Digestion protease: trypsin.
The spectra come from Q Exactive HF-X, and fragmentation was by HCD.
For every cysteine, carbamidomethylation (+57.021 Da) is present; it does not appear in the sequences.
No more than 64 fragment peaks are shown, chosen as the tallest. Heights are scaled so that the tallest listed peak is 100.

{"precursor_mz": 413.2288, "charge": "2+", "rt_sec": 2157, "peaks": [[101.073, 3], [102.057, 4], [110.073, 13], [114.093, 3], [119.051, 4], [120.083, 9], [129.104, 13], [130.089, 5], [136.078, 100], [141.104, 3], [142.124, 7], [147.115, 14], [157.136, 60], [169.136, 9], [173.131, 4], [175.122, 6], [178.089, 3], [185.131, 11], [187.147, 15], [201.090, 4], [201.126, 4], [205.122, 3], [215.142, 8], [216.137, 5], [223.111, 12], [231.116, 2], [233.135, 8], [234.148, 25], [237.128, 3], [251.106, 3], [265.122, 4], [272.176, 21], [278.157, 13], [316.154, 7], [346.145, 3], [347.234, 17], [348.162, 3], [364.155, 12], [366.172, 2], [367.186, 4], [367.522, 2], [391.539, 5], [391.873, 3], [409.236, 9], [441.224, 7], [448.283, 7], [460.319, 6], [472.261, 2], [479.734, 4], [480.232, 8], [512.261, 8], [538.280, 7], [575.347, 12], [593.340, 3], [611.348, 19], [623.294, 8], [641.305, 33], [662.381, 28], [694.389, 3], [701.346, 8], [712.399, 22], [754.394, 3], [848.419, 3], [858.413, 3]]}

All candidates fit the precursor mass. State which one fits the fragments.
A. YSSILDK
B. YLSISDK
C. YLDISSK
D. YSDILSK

It's D: YSDILSK.

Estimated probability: 98%
Explained peaks: y1-H2O = 129.104, y1-NH3 = 130.089, immonium Y = 136.078, y1 = 147.115, y2-H2O = 216.137, a2 = 223.111, y2 = 234.148, b2 = 251.106, int SDI = 316.154, y3 = 347.234, y4 = 460.319, y5 = 575.347, y6 = 662.381
Probably mixed in: M[+15.9949]IQFYEHPR, charge 3, m/z 412.87; its peaks: y1 = 175.122, y2 = 272.176, y3 = 409.236, y4 = 538.280, y5 = 701.346, y6 = 848.419